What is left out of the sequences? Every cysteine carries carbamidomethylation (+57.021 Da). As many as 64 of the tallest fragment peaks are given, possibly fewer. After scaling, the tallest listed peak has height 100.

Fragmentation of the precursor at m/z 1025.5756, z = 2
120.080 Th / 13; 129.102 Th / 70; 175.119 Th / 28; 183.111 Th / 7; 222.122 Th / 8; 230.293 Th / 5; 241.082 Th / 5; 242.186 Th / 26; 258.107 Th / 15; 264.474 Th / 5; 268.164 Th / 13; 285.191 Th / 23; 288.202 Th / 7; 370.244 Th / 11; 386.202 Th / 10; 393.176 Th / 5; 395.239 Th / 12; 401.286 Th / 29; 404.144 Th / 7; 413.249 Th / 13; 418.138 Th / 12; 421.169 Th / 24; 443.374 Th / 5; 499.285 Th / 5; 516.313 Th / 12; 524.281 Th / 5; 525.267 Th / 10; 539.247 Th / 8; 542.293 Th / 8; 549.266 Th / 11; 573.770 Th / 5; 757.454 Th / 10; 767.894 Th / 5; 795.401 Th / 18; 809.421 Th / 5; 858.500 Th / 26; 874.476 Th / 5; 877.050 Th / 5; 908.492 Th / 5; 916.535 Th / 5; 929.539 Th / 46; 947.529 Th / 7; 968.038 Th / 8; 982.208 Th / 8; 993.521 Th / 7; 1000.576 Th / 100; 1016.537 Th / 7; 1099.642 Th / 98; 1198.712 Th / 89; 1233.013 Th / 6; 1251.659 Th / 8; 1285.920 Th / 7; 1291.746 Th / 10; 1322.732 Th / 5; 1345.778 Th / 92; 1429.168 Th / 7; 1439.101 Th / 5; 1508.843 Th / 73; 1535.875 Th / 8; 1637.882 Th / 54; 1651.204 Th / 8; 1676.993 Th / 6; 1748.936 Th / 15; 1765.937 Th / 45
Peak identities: 175.119 (y1); 288.202 (y2); 401.286 (y3); 516.313 (y4); 757.454 (y6); 858.500 (y7); 929.539 (y8); 1000.576 (y9); 1099.642 (y10); 1198.712 (y11); 1345.778 (y12); 1508.843 (y13); 1637.882 (y14); 1765.937 (y15); 947.529 (y16^2); 285.191 (b2); 413.249 (b3); 542.293 (b4); 499.285 (y4-17); 874.476 (y15-18^2); 268.164 (b2-17); 395.239 (b3-18); 524.281 (b4-18); 525.267 (b4-17); 129.102 (a1); 258.107 (internal QE); 386.202 (internal KQE); 421.169 (internal QEY); 539.247 (internal EYFV); 549.266 (internal KQEY); 120.080 (imm F)
Plausible peptides:
- (carb)-LKQEYFVVAATLQDIIR - 99%
Formula: C94H152N24O27 | Backbone bonds with an ion: 15 of 16 | Measured neutral mass: 2049.137 Da

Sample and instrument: Species sampled: Homo sapiens. The sample: clinical group: histologically normal; time: fetal; material: heart; extract: basic reversed-phase peptide fractionation; method: basic reversed-phase fractionation, LTQ Orbitrap Elite; fraction: 16. Cleavage enzyme: trypsin. The fragments were produced by HCD.